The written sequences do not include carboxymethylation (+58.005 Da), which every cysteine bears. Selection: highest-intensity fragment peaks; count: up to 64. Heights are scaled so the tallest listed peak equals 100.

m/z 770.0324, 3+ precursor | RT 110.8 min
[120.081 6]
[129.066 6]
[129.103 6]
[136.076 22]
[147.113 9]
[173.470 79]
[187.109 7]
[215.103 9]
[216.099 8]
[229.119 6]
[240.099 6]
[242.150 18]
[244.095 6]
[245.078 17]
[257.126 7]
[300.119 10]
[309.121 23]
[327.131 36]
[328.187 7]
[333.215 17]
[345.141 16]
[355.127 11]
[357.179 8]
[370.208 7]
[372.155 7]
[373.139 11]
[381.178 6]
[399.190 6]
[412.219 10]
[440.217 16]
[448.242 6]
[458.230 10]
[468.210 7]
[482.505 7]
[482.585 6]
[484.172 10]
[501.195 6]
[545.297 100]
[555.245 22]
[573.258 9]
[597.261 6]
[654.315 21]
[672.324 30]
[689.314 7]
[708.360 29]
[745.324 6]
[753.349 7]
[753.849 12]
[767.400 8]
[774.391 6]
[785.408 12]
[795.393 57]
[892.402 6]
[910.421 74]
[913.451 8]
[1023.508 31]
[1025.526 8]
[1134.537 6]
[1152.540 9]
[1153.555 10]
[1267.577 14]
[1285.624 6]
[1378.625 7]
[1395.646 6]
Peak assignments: y1 +K 147.113; y3 +SV 333.215; y4 +D 448.242; y5 +P 545.297; y6 +Y 708.360; y7 +S 795.393; y8 +D 910.421; y9 +L 1023.508; y10 +E 1152.540; y11 +D 1267.577; y12 +Q 1395.646; b3 +ESQ 345.141; b4 +I 458.230; b5 +D 573.258; b6 +V 672.324; b7 +L 785.408; y1-H2O 129.103; y8-H2O 892.402; y10-H2O 1134.537; y12-NH3 1378.625; y12-H2O^2 689.314; y13-H2O^2 753.349; b3-H2O 327.131; b4-H2O 440.217; b5-H2O 555.245; b6-H2O 654.315; b7-H2O 767.400; SV internal 187.109; DV internal 215.103; SQ internal 216.099; ID internal 229.119; QI internal 242.150; QD internal 244.095; DE internal 245.078; QQ internal 257.126; PDS internal 300.119; IDV internal 328.187; QDE-H2O internal 355.127; QID internal 357.179; LQQ internal 370.208; QQD internal 372.155; QDE internal 373.139; PDSV internal 399.190; QQDE internal 501.195; imm(Y) 136.076; y13-H2O^2 M+1 753.849
Interpretation: ESQIDVLQQDELDSYPDSVK
Posterior probability: 99%
Runners-up: none in contention
Mods: none
Elemental formula: C98H154N24O40
Theoretical neutral mass: 2307.0754 Da
Share of listed intensity explained: 78%
Cleavages seen: 16 of 19
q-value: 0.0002
Taxon: Homo sapiens
Observed mass: 2307.075 Da

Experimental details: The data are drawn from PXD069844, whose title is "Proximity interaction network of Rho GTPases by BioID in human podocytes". Sample source (organism): Homo sapiens. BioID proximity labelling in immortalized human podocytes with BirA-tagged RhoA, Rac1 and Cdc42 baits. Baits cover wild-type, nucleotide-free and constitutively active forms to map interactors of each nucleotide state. Recorded for this sample: material: immortalized podocytes, streptavidin pulldown; treatment: BioID bait Rac1; genotype: nucleotide-free mutant. Protein digestion was performed with trypsin. Spectra were acquired on Orbitrap Fusion.